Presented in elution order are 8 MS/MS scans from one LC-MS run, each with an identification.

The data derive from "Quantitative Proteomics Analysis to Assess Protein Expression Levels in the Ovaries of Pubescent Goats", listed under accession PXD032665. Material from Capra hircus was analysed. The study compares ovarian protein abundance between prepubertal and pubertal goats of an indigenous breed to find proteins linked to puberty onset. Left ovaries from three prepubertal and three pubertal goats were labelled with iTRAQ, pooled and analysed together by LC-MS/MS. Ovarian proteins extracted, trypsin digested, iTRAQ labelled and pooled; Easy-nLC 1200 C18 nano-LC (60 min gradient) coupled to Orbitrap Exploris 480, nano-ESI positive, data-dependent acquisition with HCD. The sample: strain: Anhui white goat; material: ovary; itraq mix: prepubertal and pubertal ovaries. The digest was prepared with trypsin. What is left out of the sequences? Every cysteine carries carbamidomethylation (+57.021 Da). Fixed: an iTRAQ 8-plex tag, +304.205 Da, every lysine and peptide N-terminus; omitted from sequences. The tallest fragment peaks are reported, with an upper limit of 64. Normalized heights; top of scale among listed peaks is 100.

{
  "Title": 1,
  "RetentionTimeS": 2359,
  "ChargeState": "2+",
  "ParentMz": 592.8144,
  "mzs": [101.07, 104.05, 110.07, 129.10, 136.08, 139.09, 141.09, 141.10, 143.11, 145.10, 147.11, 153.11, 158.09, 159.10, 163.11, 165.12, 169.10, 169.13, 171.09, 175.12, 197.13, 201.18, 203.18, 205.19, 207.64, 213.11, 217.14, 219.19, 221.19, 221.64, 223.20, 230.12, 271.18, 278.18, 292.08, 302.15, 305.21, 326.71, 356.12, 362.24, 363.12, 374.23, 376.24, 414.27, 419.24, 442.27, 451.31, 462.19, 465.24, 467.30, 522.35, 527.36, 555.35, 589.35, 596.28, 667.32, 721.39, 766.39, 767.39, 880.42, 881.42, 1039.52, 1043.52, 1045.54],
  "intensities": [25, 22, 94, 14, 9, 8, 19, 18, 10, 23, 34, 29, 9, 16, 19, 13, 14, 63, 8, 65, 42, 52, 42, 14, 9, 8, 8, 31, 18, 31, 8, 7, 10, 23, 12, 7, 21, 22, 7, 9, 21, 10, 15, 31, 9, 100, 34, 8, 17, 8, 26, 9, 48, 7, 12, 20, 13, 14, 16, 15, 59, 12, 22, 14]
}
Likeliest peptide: CMAVMLR
Confidence: 0.90
Competing matches: n/a
Fragment ions: 175.12 (y1+) | 419.24 (y3+) | 589.35 (y5+) | 465.24 (b1+) | 596.28 (b2+) | 667.32 (b3+) | 766.39 (b4+) | 158.09 (y1-NH3+) | 271.18 (y2-NH3+) | 104.05 (Imm-M) | 305.21 (intact tag)

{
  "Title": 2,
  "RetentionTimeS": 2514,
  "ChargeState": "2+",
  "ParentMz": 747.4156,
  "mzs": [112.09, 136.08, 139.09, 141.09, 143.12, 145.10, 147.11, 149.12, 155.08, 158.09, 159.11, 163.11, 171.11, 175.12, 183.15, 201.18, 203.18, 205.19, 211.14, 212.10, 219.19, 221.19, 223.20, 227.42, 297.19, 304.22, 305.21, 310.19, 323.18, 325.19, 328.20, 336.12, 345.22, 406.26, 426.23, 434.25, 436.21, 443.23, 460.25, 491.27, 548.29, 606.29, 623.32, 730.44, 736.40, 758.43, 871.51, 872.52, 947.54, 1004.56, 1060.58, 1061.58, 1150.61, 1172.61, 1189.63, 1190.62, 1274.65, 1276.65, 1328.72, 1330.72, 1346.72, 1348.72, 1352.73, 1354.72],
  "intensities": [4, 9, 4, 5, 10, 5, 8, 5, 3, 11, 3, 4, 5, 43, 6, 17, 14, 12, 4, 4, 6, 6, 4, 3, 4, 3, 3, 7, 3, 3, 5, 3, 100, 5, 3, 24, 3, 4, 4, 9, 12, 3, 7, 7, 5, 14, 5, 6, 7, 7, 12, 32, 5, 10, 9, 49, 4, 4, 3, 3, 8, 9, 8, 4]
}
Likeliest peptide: EGGPLLYDGIR
Confidence: 0.99
Competing matches: n/a
Fragment ions: 175.12 (y1+) | 345.22 (y3+) | 460.25 (y4+) | 623.32 (y5+) | 736.40 (y6+) | 1060.58 (y10+) | 434.25 (b1+) | 491.27 (b2+) | 548.29 (b3+) | 758.43 (b5+) | 871.51 (b6+) | 158.09 (y1-NH3+) | 328.20 (y3-NH3+) | 443.23 (y4-NH3+) | 606.29 (y5-NH3+) | 406.26 (a1+) | 730.44 (a5+) | 143.12 (internal GI-CO) | 155.08 (internal GP) | 171.11 (internal GI) | 183.15 (internal PL-CO) | 211.14 (internal PL) | 212.10 (internal GGP) | 325.19 (internal GGPL) | 336.12 (internal YDG) | 112.09 (Imm-R-NH3) | 136.08 (Imm-Y)

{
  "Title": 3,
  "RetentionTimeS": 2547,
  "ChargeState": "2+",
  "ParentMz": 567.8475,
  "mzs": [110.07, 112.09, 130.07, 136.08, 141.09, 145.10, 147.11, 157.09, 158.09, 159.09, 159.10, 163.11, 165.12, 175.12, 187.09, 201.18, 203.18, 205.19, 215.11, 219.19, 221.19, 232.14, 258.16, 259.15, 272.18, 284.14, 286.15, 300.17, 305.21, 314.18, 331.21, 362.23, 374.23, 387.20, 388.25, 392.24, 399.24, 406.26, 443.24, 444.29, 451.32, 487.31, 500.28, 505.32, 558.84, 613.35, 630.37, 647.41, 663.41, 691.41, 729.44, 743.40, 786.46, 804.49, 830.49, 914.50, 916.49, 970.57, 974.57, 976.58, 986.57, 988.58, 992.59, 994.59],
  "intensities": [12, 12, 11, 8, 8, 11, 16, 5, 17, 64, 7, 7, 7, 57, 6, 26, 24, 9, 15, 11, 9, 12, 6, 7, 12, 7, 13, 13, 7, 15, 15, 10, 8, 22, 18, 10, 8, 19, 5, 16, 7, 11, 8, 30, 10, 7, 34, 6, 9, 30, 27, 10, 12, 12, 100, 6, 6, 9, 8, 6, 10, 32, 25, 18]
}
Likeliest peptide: TVWIVGR
Confidence: 0.99
Competing matches: n/a
Fragment ions: 175.12 (y1+) | 232.14 (y2+) | 331.21 (y3+) | 444.29 (y4+) | 630.37 (y5+) | 729.44 (y6+) | 406.26 (b1+) | 505.32 (b2+) | 691.41 (b3+) | 804.49 (b4+) | 158.09 (y1-NH3+) | 215.11 (y2-NH3+) | 314.18 (y3-NH3+) | 613.35 (y5-NH3+) | 487.31 (b2-H2O+) | 663.41 (a3+) | 558.84 (precursor-H2O++) | 258.16 (internal VW-CO) | 272.18 (internal WI-CO) | 286.15 (internal VW) | 300.17 (internal WI) | 399.24 (internal VWI) | 112.09 (Imm-R-NH3) | 159.09 (Imm-W)

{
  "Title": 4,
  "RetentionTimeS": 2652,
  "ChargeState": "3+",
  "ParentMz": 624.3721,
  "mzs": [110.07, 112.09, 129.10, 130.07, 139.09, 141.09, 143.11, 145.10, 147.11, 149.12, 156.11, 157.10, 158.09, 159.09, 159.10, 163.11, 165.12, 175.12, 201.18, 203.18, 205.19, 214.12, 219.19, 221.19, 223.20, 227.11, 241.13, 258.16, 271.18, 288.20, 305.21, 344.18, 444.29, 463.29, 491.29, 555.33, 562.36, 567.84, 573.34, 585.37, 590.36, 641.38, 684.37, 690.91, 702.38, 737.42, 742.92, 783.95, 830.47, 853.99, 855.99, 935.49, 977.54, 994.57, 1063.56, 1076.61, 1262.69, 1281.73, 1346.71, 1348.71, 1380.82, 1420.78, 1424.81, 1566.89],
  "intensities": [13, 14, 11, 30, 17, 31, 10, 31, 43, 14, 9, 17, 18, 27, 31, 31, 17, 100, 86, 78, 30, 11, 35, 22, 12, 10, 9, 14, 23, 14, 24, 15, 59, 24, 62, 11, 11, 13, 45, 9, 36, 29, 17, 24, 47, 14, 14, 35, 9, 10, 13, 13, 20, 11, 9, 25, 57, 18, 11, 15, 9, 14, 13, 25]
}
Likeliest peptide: WVFKEEGVLR
Confidence: 0.99
Competing matches: n/a
Fragment ions: 175.12 (y1+) | 288.20 (y2+) | 444.29 (y4+) | 573.34 (y5+) | 702.38 (y6+) | 567.84 (y7++) | 1281.73 (y8+) | 641.38 (y8++) | 1380.82 (y9+) | 690.91 (y9++) | 491.29 (b1+) | 590.36 (b2+) | 737.42 (b3+) | 585.37 (b4++) | 742.92 (b7++) | 158.09 (y1-NH3+) | 271.18 (y2-NH3+) | 555.33 (y5-H2O+) | 684.37 (y6-H2O+) | 1566.89 (b8-NH3+) | 783.95 (b8-NH3++) | 463.29 (a1+) | 562.36 (a2+) | 129.10 (internal GV-CO) | 157.10 (internal GV) | 112.09 (Imm-R-NH3) | 159.09 (Imm-W)

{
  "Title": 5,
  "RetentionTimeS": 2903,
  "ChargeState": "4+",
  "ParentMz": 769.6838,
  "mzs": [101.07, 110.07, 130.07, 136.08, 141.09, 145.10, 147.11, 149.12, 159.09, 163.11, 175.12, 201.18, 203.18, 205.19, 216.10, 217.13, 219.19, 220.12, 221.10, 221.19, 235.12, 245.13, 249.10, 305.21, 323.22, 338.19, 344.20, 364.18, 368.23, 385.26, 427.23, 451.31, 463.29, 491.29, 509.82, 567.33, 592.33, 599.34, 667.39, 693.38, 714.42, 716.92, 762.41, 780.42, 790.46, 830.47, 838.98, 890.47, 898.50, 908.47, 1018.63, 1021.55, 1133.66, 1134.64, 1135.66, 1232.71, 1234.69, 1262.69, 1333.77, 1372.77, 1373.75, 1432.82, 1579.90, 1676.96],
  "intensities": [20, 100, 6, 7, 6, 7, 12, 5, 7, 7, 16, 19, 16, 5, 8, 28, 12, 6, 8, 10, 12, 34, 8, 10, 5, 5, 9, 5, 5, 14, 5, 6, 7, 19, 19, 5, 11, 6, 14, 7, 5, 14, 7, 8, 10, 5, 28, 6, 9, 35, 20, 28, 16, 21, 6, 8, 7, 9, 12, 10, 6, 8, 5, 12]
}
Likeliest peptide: WTTSQLLQHPFVTVDSNKPIR
Confidence: 0.99
Competing matches: n/a
Fragment ions: 175.12 (y1+) | 385.26 (y3+) | 1018.63 (y6+) | 509.82 (y6++) | 1133.66 (y7+) | 567.33 (y7++) | 1232.71 (y8+) | 1333.77 (y9+) | 667.39 (y9++) | 1432.82 (y10+) | 716.92 (y10++) | 1579.90 (y11+) | 790.46 (y11++) | 1676.96 (y12+) | 838.98 (y12++) | 491.29 (b1+) | 592.33 (b2+) | 693.38 (b3+) | 780.42 (b4+) | 908.47 (b5+) | 1021.55 (b6+) | 1134.64 (b7+) | 1262.69 (b8+) | 368.23 (y3-NH3+) | 830.47 (y12-NH3++) | 898.50 (y13-H2O++) | 762.41 (b4-H2O+) | 890.47 (b5-H2O+) | 216.10 (internal SQ) | 217.13 (internal PF-CO) | 235.12 (internal HP) | 245.13 (internal PF) | 344.20 (internal PFV) | 101.07 (Imm-Q) | 110.07 (Imm-H) | 159.09 (Imm-W) | 305.21 (intact tag)

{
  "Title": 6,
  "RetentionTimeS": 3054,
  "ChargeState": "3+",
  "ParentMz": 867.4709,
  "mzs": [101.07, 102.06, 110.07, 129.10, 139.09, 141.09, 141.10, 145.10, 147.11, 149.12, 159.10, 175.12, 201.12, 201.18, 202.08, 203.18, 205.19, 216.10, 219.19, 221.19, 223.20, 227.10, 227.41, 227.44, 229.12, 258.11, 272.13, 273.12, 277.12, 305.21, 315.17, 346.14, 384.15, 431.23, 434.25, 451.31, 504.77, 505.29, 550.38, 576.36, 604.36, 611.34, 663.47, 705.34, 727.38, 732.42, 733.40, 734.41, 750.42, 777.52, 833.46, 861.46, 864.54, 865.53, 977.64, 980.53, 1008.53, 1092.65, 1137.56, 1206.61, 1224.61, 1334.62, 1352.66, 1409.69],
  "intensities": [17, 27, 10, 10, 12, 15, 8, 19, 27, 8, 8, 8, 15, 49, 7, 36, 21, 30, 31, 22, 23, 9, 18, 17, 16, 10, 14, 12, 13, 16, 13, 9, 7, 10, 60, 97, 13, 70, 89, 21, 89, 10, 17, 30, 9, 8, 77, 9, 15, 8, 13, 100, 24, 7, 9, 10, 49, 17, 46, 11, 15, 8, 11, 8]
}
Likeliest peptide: EAVEQFESQGVDLSNIVK
Confidence: 0.99
Competing matches: n/a
Fragment ions: 451.31 (y1+) | 550.38 (y2+) | 663.47 (y3+) | 777.52 (y4+) | 864.54 (y5+) | 1092.65 (y7+) | 732.42 (y11++) | 434.25 (b1+) | 505.29 (b2+) | 604.36 (b3+) | 733.40 (b4+) | 861.46 (b5+) | 1008.53 (b6+) | 1137.56 (b7+) | 1224.61 (b8+) | 1352.66 (b9+) | 1409.69 (b10+) | 576.36 (a3+) | 833.46 (a5+) | 980.53 (a6+) | 201.12 (internal LS) | 216.10 (internal SQ) | 229.12 (internal VE) | 277.12 (internal FE) | 101.07 (Imm-Q) | 102.06 (Imm-E) | 305.21 (intact tag)

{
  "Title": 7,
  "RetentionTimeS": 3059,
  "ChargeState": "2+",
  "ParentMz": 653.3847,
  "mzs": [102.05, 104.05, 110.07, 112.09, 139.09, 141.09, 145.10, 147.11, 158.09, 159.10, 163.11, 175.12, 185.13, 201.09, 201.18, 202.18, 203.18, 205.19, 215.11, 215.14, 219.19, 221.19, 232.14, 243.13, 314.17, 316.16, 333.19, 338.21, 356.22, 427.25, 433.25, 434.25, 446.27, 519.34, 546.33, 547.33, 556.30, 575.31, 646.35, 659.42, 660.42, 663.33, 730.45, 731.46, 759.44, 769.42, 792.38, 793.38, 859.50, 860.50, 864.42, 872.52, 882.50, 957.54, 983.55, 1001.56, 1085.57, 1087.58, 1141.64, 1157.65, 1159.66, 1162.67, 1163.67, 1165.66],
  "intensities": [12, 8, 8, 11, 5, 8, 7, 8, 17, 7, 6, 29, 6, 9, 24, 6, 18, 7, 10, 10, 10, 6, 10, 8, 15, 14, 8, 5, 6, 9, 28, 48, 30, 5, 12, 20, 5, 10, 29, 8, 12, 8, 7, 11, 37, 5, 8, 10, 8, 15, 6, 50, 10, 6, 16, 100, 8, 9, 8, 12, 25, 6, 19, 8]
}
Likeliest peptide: EILAELTGR
Confidence: 0.99
Competing matches: n/a
Fragment ions: 175.12 (y1+) | 232.14 (y2+) | 333.19 (y3+) | 446.27 (y4+) | 575.31 (y5+) | 646.35 (y6+) | 759.44 (y7+) | 872.52 (y8+) | 434.25 (b1+) | 547.33 (b2+) | 660.42 (b3+) | 731.46 (b4+) | 860.50 (b5+) | 158.09 (y1-NH3+) | 215.11 (y2-NH3+) | 316.16 (y3-NH3+) | 519.34 (a2+) | 314.17 (internal LAE) | 427.25 (internal ILAE) | 102.05 (Imm-E) | 112.09 (Imm-R-NH3)

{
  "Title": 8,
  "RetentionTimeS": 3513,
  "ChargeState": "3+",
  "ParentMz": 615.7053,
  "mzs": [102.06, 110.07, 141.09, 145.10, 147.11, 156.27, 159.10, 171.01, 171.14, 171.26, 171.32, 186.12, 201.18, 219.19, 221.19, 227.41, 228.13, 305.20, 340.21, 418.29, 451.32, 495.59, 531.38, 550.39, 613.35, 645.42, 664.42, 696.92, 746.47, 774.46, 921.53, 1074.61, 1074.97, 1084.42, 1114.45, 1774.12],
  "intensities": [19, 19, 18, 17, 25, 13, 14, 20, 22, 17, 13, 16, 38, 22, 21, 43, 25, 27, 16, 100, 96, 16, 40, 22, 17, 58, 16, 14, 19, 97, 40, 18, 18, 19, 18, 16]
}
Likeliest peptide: LLNEFFLNVK
Confidence: 0.99
Competing matches: n/a
Fragment ions: 451.32 (y1+) | 550.39 (y2+) | 664.42 (y3+) | 418.29 (b1+) | 531.38 (b2+) | 645.42 (b3+) | 774.46 (b4+) | 921.53 (b5+) | 746.47 (a4+) | 228.13 (internal LN) | 102.06 (Imm-E)